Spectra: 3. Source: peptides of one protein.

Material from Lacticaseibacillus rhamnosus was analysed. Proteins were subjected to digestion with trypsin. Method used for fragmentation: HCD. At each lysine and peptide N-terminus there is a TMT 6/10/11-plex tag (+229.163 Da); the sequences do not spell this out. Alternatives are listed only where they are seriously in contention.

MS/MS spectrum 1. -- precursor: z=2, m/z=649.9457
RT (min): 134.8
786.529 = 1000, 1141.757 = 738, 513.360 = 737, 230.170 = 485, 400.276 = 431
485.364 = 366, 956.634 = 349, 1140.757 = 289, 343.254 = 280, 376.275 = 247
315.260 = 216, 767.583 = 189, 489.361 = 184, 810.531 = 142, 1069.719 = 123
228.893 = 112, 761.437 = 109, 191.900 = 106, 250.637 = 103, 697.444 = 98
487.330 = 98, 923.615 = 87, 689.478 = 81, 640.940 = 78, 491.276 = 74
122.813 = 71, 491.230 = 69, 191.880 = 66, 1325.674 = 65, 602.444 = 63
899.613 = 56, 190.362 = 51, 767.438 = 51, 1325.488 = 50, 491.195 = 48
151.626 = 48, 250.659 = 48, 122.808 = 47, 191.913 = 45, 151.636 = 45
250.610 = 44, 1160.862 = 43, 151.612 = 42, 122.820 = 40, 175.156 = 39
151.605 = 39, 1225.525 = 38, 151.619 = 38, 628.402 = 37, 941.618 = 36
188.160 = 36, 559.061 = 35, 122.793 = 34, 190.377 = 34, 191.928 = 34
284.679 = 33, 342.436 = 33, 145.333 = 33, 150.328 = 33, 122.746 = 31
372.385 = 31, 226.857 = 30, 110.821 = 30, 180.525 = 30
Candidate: IGLPSILK
Confidence: 99%
Peaks accounted for:
mz,ion
786.529,y5+
513.360,b3+
230.170,intact tag
400.276,b2+
485.364,a3+
956.634,y7+
343.254,b1+
376.275,y1+
315.260,a1+
489.361,y2+
810.531,b6+
697.444,b5+
923.615,b7+
689.478,y4+
640.940,precursor-H2O++
602.444,y3+
899.613,y6+

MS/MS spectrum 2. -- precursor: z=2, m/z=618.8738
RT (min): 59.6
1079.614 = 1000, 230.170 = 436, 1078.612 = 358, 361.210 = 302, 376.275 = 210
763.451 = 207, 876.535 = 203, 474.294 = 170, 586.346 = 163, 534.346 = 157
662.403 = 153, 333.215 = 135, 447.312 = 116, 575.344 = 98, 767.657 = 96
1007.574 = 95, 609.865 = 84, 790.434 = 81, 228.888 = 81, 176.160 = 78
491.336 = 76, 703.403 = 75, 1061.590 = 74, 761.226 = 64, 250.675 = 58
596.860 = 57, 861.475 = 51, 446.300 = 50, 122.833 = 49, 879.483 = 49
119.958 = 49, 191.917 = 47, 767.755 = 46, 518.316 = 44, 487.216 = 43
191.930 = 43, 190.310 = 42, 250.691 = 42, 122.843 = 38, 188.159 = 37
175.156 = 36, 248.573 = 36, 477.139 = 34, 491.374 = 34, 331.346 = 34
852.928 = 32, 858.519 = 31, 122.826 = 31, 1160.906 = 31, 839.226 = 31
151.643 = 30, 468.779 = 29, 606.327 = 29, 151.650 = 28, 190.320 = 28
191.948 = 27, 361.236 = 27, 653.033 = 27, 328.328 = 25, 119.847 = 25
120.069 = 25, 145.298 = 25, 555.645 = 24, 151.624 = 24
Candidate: MLTQSAK
Confidence: 99%
Peaks accounted for:
mz,ion
230.170,intact tag
361.210,b1+
376.275,y1+
763.451,y5+
876.535,y6+
474.294,b2+
534.346,y3+
662.403,y4+
333.215,a1+
447.312,y2+
575.344,b3+
609.865,precursor-H2O++
790.434,b5+
703.403,b4+
861.475,b6+
446.300,a2+
858.519,y6-H2O+

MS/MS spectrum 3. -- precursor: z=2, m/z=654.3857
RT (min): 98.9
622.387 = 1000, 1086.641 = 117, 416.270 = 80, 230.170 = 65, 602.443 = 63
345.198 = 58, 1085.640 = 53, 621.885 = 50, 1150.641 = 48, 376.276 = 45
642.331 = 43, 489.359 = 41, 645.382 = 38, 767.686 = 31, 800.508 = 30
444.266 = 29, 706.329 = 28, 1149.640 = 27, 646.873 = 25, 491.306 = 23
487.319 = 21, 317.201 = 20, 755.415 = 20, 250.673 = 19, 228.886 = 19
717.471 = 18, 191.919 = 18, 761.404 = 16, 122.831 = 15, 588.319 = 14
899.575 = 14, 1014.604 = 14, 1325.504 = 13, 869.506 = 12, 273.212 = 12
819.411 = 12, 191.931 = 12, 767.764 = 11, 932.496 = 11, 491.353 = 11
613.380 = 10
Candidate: DVM[+15.9949]DILK
Confidence: 99%
Peaks accounted for:
mz,ion
622.387,precursor-CH4SO++
416.270,a2+
230.170,intact tag
602.443,y3+
345.198,b1+
376.276,y1+
642.331,b4-CH4SO+
489.359,y2+
645.382,precursor-H2O++
800.508,y5-CH4SO+
444.266,b2+
706.329,b4+
317.201,a1+
755.415,b5-CH4SO+
717.471,y4+
899.575,y6-CH4SO+
819.411,b5+
932.496,b6+

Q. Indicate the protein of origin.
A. N5-carboxyaminoimidazole ribonucleotide synthase (purK, A0A7Y7QFH0).

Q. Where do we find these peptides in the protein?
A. MLTQSAK (22-28), IGLPSILK (140-147), DVMDILK (359-365).

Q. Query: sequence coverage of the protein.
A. 22 of its 371 residues (6%).